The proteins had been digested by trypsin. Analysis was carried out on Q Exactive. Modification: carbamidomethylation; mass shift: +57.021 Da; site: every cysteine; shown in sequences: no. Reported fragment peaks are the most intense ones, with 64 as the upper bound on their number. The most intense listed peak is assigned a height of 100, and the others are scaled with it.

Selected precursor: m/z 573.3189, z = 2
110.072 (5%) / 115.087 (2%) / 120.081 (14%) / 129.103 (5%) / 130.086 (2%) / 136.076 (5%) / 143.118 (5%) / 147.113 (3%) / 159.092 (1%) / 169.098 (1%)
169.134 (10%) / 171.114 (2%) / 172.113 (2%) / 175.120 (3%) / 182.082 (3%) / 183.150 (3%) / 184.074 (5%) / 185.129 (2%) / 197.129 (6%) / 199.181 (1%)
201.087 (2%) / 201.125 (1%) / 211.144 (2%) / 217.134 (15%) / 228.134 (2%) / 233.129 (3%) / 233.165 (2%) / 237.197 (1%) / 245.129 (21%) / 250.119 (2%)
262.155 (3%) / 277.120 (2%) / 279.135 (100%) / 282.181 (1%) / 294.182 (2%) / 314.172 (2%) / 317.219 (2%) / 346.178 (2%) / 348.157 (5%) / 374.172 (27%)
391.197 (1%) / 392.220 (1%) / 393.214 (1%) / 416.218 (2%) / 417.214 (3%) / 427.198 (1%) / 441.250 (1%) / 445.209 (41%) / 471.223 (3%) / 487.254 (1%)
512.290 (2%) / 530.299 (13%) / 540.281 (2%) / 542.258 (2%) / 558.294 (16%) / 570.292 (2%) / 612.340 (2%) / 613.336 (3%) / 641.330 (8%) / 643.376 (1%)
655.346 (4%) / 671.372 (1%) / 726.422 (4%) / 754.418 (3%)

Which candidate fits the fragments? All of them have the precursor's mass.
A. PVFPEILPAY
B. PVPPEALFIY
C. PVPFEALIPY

Candidate C.

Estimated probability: 99%
What each peak is: immonium F = 120.081, immonium Y = 136.076, a2 = 169.134, y1 = 182.082, b2 = 197.129, y2 = 279.135, b3 = 294.182, int. EAL = 314.172, int. FEA = 348.157, int. PFE = 374.172, y3 = 392.220, b4 = 441.250, int. PFEA = 445.209, int. PFEAL = 558.294, b5 = 570.292, a6 = 613.336, b6 = 641.330, a7 = 726.422, b7 = 754.418